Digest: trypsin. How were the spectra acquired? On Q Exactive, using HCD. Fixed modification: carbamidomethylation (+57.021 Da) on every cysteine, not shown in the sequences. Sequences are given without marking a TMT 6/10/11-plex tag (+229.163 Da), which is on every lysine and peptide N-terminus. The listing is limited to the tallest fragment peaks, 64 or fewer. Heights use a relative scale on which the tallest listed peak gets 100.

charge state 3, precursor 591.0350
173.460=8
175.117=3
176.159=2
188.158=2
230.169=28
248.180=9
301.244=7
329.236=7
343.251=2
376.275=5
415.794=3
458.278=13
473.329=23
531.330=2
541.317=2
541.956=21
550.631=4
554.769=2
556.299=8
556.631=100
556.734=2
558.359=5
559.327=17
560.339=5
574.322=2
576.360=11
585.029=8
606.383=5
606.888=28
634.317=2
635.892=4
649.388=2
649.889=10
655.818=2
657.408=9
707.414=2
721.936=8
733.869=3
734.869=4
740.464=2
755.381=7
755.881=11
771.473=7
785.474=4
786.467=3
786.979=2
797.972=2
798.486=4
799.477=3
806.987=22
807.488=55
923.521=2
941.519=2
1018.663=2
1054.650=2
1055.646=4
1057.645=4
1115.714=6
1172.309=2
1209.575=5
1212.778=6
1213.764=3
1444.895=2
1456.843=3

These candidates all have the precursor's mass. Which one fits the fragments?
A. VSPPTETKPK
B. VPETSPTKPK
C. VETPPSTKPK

Option: C; peptide: VETPPSTKPK. Number of matched b and y ions: 7 for A, 9 for B and 15 for C.

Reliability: 0.99
Labelled peaks:
230.169  intact tag
606.888  y7(2+)
473.329  y2
559.327  b3
458.278  b2
649.889  b8(2+)
657.408  y8(2+)
721.936  y9(2+)
585.029  precursor-H2O(3+)
301.244  a1
329.236  b1
1212.778  y7
1115.714  y6
558.359  y6(2+)
376.275  y1
415.794  y3(2+)
531.330  a3
541.317  b3-H2O
1018.663  y5
941.519  b7